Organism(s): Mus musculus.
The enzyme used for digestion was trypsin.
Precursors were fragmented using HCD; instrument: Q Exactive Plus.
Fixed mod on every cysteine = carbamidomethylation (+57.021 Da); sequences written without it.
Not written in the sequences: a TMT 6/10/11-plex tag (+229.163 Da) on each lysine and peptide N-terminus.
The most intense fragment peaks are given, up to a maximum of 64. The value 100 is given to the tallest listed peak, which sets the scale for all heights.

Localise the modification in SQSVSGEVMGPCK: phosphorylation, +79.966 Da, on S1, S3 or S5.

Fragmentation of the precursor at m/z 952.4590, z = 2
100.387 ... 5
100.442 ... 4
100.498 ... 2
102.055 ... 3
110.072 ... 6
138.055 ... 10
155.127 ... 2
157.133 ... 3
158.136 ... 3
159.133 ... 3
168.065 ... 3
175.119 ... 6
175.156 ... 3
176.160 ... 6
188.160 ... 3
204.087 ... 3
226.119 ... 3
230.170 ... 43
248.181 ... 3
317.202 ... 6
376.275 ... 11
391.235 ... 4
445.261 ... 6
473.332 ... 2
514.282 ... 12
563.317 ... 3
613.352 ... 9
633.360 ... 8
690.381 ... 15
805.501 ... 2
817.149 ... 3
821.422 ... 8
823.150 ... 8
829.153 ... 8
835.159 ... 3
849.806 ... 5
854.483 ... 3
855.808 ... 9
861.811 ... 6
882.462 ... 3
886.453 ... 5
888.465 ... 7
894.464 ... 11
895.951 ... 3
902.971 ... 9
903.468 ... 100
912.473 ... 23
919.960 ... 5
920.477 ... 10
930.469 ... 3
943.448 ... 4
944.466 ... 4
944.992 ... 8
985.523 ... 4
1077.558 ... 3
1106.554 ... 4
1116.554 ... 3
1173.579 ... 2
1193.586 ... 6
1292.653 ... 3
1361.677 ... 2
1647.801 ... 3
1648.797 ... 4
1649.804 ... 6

There is a fit between b1 at 317.202 and b2 at 445.261 and S3, and none between b1 at 317.202 and b2 at 445.261 and S1. y9 at 1193.586 and y10 at 1292.653 will fit S3 but will not fit S5. So it is S3: SQS[Phospho]VSGEVMGPCK.

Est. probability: 99%
Fragment ions:
prec-H3PO4(2+)	903.468
cleaved tag	230.170
y4	690.381
b3-H3PO4	514.282
y1	376.275
b4-H3PO4	613.352
y3	633.360
y5	821.422
y9	1193.586
b2	445.261
b1	317.202
b7-H3PO4	886.453
prec-H2O(2+)	943.448
b8-H3PO4	985.523
y8	1106.554
y10	1292.653
b9-H3PO4	1116.554
imm. E	102.055
b10-H3PO4	1173.579
y11-H3PO4	1361.677